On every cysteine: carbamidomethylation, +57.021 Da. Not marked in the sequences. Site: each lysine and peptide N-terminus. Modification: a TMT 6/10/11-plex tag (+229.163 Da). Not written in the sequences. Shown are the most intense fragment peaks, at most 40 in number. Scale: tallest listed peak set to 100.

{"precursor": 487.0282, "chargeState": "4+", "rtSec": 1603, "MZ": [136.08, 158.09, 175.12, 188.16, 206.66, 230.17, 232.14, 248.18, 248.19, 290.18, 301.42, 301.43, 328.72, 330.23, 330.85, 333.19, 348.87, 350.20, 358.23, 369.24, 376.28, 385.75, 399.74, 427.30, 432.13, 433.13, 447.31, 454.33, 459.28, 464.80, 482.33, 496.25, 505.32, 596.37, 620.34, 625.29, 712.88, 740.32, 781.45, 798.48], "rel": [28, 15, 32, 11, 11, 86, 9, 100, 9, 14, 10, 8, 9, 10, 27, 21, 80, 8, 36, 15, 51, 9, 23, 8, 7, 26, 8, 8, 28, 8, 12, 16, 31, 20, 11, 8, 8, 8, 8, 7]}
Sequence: RINANIREEDEK
ID confidence: probable, 90%
Calculated mass: 1944.0794 Da; Intensity explained: 29%; Protein match: Anaphase-promoting complex subunit 2 (Anapc2, Q8BZQ7); Protein positions: 584-595; Organism: Mus musculus; Precursor neutral mass: 1944.084 Da; Order not fixed by the main ion series: R1-N5, I6-E9
Peaks accounted for: 230.17 whole tag; 376.28 y1; 399.74 b5++; 482.33 b2-NH3; 505.32 y2; 596.37 b3-NH3; 620.34 y3; 781.45 b5-NH3; 798.48 b5

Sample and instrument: Sample source (organism): Mus musculus. Protein digestion was performed with trypsin. Instrument: Q Exactive HF; fragmentation: HCD.